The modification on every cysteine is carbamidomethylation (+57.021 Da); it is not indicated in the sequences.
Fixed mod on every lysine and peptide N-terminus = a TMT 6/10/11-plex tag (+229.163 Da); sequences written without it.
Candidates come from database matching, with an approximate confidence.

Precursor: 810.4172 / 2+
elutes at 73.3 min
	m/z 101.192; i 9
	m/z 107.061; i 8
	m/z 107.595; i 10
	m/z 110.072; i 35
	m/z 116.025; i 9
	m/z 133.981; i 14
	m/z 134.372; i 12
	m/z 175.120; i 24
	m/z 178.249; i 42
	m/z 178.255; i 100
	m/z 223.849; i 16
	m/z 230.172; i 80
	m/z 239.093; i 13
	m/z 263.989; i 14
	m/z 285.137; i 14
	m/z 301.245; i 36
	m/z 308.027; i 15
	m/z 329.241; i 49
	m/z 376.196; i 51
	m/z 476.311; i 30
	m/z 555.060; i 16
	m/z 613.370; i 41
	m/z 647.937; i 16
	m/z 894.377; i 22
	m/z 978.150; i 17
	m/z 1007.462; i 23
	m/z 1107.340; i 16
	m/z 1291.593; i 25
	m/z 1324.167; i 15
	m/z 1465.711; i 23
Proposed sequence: VFHLGSCVDNSR
Estimated probability: 0.99
Chemical formula: C66[13C]4H111N20[15N]O21S; Calculated mass: 1618.8089 Da; Backbone bonds with an ion: 6 of 11; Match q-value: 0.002; Taxon: Desulfitobacterium hafniense; Specificity: one end was not made by the enzyme
Annotation: {"110.072": "immonium H", "175.120": "y1+", "230.172": "whole tag", "285.137": "int(FH)", "301.245": "a1+", "329.241": "b1+", "376.196": "y3+", "476.311": "b2+", "613.370": "b3+", "894.377": "y8+", "1007.462": "y9+", "1291.593": "y11+"}

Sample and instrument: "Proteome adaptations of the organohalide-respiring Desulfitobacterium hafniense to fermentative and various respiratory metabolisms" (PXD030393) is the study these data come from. In terms of species, the sample is from Desulfitobacterium hafniense DCB-2. Proteins were digested with trypsin. Measured on Orbitrap Fusion Lumos (HCD).